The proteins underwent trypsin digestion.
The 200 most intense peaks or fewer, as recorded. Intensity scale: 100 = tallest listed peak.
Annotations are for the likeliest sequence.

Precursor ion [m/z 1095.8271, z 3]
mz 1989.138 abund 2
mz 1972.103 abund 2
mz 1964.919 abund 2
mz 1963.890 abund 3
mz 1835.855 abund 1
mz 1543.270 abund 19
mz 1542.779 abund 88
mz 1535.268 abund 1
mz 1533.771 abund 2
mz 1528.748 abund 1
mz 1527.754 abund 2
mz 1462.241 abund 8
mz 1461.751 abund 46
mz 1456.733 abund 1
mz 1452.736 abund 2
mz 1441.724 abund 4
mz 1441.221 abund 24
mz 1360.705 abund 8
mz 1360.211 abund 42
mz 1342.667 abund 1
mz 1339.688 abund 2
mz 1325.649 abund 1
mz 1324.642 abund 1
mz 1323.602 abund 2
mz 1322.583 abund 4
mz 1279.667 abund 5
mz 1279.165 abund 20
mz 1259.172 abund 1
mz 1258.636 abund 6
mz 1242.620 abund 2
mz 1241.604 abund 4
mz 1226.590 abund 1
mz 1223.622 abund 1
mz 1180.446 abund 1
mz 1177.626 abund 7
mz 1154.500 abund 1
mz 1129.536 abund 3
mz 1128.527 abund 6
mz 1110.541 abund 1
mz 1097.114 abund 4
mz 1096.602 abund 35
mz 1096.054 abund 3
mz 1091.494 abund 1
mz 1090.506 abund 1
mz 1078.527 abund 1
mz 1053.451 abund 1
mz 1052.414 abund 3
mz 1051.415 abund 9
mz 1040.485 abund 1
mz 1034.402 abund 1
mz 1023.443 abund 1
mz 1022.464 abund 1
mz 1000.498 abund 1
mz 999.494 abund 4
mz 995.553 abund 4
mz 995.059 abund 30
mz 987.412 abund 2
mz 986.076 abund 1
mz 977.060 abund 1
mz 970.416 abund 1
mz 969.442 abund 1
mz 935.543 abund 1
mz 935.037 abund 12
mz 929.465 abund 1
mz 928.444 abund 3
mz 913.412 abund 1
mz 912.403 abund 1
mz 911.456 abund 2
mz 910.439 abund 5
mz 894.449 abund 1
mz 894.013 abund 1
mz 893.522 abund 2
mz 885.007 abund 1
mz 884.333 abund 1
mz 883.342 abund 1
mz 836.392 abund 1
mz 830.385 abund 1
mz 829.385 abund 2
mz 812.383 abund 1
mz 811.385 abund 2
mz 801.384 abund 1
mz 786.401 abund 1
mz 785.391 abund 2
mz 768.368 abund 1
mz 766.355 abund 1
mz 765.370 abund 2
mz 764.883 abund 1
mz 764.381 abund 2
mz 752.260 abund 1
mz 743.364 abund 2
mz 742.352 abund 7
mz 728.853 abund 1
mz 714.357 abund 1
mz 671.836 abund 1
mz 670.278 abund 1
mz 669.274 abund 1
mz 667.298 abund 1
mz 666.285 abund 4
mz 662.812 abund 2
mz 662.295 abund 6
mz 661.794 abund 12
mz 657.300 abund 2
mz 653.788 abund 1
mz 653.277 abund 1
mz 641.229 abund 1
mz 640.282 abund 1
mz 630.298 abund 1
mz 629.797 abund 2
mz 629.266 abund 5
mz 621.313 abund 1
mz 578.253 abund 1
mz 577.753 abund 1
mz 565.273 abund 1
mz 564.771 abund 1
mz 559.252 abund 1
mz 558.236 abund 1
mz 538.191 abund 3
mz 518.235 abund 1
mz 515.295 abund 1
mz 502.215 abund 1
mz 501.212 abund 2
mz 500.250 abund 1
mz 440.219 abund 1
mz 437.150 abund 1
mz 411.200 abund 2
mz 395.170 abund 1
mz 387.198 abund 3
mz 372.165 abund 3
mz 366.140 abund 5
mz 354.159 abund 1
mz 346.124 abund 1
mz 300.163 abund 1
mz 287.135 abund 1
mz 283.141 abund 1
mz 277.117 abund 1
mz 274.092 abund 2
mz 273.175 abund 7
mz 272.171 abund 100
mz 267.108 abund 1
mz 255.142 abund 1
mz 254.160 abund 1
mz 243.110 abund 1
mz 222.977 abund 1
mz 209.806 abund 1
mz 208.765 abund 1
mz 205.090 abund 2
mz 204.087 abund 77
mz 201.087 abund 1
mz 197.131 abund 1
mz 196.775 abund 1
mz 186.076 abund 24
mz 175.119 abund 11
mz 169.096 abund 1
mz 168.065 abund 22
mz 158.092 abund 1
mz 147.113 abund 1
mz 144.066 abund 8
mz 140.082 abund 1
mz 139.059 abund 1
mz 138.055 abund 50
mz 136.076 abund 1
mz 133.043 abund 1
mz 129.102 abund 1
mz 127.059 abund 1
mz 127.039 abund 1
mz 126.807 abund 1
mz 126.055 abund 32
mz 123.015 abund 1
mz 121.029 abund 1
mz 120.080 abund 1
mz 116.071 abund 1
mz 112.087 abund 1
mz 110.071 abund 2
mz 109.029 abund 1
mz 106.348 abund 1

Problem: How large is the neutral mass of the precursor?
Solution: Computed: 3284.459 Da. Method: (m/z − 1.00728) × 3.

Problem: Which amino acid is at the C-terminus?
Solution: It is arginine (R).

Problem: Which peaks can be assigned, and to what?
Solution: immonium H 110.071, immonium R-NH3 112.087, immonium F 120.080, immonium C(cam) 133.043, immonium Y 136.076, y1-NH3+ 158.092, y1+ 175.119, y2-H2O+ 254.160, y2-NH3+ 255.142, y2+ 272.171, y2+ iso1 273.175, int(PAN) 283.141, int(TNA) 287.135, b3-H2O+ 354.159, b3+ 372.165, y3+ 387.198, int(HEQ) 395.170, int(PANQ) 411.200, int(C[+57.0215]FE) 437.150, b9++ 500.250, b4+ 501.212, b4+ iso1 502.215, y4+ 538.191, int(PANQM[+15.9949]) 558.236, b10++ 564.771, b10++ iso1 565.273, y9++ 577.753, y9++ iso1 578.253, b11++ 621.313, b5+ 629.266, y11-CH4SO++ 629.797, y11-CH4SO++ iso1 630.298, y11-NH3++ 653.277, int(PANQM[+15.9949]V) 657.300, y11++ 661.794, y11++ iso1 662.295, y5+ 666.285, b12++ 671.836, a6+ 714.357, b13++ 728.853, b6+ 742.352, b14++ 764.381, b14++ iso1 764.883, y6+ 765.370, a7+ 801.384, b7-H2O+ 811.385, b7-H2O+ iso1 812.383, b7+ 829.385, b7+ iso1 830.385, b8-H2O+ 910.439, y7+ 912.403, y7+ iso1 913.412, b8+ 928.444, b9+ 999.494, b9+ iso1 1000.498, b18-NH3++ 1022.464, y8-NH3+ 1023.443, b10-H2O+ 1110.541, b10+ 1128.527, b10+ iso1 1129.536, y9+ 1154.500, b11-H2O+ 1223.622, b11+ 1241.604, y11+ 1322.583, b12-H2O+ 1324.642, b12-H2O+ iso1 1325.649, b12+ 1342.667, b13+ 1456.733, b14+ 1527.754, b14+ iso1 1528.748, b17+ 1963.890

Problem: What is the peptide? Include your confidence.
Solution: AYHEQLSVAEITNAC[+57.0215]FEPANQM[+15.9949]VKC[+47.9847]DPR [0.90]

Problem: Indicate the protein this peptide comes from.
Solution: Tubulin alpha-1A chain (Tuba1a, P68369), residues 281 to 308 (shared; other genes: 4).

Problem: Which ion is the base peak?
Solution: m/z 272.171 is y2+: the last 2 residues (PR), charge 1+.

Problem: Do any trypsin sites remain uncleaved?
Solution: Number missed: 1, directly after K24.

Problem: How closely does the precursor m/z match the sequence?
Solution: From the calculated m/z, 1095.8252, an error of +1.8 ppm follows.